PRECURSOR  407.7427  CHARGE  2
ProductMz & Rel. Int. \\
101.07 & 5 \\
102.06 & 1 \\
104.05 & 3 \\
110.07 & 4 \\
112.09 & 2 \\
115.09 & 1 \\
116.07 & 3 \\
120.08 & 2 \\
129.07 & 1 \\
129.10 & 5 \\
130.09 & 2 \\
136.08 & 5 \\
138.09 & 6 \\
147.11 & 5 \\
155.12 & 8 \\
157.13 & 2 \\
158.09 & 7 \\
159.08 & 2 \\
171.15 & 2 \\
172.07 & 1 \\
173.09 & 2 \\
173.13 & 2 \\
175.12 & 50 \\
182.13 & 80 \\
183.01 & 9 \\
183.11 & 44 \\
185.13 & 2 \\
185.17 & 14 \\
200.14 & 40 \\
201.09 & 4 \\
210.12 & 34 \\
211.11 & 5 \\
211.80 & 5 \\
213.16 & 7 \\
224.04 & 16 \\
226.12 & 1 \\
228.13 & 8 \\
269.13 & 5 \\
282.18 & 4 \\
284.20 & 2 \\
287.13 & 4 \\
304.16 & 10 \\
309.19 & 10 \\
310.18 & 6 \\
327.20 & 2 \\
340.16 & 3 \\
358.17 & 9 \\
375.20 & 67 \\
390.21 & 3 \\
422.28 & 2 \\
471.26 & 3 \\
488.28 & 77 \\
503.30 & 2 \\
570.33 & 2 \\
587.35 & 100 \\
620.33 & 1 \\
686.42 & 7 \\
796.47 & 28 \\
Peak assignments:
ion	m/z
a1	101.07
imm. E	102.06
imm. R-NH3	112.09
int. LA-CO	157.13
y1-NH3	158.09
int. AE-CO	173.09
y1	175.12
int. LA	185.13
int. VL-CO	185.17
a2	200.14
int. AE	201.09
b2-H2O	210.12
b2-NH3	211.11
int. VL	213.16
b2	228.13
int. VLA	284.20
y2-NH3	287.13
y2	304.16
b3-H2O	309.19
b3-NH3	310.18
b3	327.20
y3-NH3	358.17
y3	375.20
b4-H2O	422.28
y4-NH3	471.26
y4	488.28
y5	587.35
y6	686.42
Putative IDs:
1) QVVLAER, firm
PTMs: none; Molecular formula: C35H63N11O11; Precursor mass error: -0.0 ppm; Share of listed intensity explained: 65%; Backbone bonds with an ion: 6 of 6; Organism: Bacillus subtilis; Order not shown by the fragments: none

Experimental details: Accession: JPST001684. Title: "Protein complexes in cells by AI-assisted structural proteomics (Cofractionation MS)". Species: Bacillus subtilis subsp. subtilis str. 168. Recorded for this sample: strain: 168. The protease used was trypsin. Spectra were acquired on Q Exactive.